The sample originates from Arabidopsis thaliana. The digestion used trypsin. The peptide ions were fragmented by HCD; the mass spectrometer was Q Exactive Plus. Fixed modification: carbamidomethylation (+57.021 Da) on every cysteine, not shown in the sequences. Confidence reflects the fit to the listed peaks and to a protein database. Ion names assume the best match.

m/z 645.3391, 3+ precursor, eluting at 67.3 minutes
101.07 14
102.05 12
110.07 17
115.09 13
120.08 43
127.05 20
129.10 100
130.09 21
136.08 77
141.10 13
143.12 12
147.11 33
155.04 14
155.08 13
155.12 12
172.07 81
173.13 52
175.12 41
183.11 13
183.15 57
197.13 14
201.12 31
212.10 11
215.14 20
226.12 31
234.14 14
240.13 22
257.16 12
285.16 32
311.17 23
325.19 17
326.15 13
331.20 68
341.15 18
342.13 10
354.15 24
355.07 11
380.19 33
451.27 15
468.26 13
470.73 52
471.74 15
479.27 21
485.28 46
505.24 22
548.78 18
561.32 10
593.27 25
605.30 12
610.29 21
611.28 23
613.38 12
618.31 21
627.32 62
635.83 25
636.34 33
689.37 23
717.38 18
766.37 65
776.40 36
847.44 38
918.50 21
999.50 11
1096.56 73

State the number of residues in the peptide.
Length: 20 residues.

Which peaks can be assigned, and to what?
y1 +K: 147.11
y2 +S: 234.14
y3 +P: 331.20
y6 +TAD: 618.31
y7 +V: 717.38
y9(2+) +PQ: 471.74
y10 +G: 999.50
y11 +P: 1096.56
y11(2+): 548.78
b2 +GN: 172.07
b3 +L: 285.16
y1-H2O: 129.10
y1-NH3: 130.09
b2-NH3: 155.04
b7-H2O: 610.29
b7-NH3: 611.28
a3: 257.16
int. NPI: 325.19
int. PGPQ: 380.19
imm Q: 101.07

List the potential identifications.
GNLAGTNPIPGPQVTADPSK [very strong, 99%]